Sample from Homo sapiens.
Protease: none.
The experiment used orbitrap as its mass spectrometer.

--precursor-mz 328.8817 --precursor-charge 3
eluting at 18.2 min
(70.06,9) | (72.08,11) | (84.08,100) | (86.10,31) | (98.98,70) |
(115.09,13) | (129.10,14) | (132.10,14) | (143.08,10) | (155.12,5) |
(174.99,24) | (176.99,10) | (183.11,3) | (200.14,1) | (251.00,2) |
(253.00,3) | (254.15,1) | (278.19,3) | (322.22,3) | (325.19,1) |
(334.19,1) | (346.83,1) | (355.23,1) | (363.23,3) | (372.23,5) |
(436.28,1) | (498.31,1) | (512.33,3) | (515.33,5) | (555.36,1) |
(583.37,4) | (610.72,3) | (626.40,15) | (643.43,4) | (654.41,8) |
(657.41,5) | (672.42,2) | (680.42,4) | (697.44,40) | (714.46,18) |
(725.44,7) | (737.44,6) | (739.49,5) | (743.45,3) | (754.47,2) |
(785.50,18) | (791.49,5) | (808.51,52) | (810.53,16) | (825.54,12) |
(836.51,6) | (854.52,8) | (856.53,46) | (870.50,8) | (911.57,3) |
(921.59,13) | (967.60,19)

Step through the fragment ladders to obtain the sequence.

Precursor (3+) at m/z 328.8817: neutral mass 983.623 Da.

Reading the y ions from the C-terminus, with water plus a proton (19.018) as the start:
y1 132.10: +113.08 = L/I
y ion 515.33: +383.23 = unidentified residues
y ion 643.43: +128.10 = K
y ion 714.46: +71.03 = A
y ion 785.50: +71.04 = A
y ion 856.53: +71.03 = A
Gap from the last y ion to MH+: 128.10 = K

In the b series, reading runs from the N-terminus and begins at a proton (1.007):
b2 200.14: +199.13 = a gap that fits A + K (order open)
b ion 754.47: +554.33 = unidentified residues
Mass difference, last b ion to MH+ minus H2O: 212.15 = a gap that fits L/I + V (order open)

b 754.47 plus y 515.33 differs from the neutral mass plus two protons by 284.16 = a gap that fits Q + R (order open)
b 754.47 plus y 132.10 differs from the neutral mass plus two protons by 99.07 = V

Partial sequence: KAAAK<gap 284.16>VL. Leu and Ile weigh the same, so both are written L.

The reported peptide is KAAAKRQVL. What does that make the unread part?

284.16 Da is RQ, whose residues add up to 284.160.
Calculated mass 983.624 Da; observed 983.623 Da.

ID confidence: 99%
Peak assignments: immonium V at 72.08, immonium K-17 at 84.08, immonium L/I at 86.10, y(1) at 132.10, b(2)-17 at 183.11, b(2) at 200.14, b(3)-17 at 254.15, y(5)(2+) at 322.22, b(4)-17 at 325.19, y(4)-17 at 498.31, int. KRQV at 512.33, y(4) at 515.33, y(5)-17 at 626.40, y(5) at 643.43, y(6)-17 at 697.44, y(6) at 714.46, b(7)-17 at 737.44, b(7) at 754.47, y(7) at 785.50, b(8)-17 at 836.51, y(8) at 856.53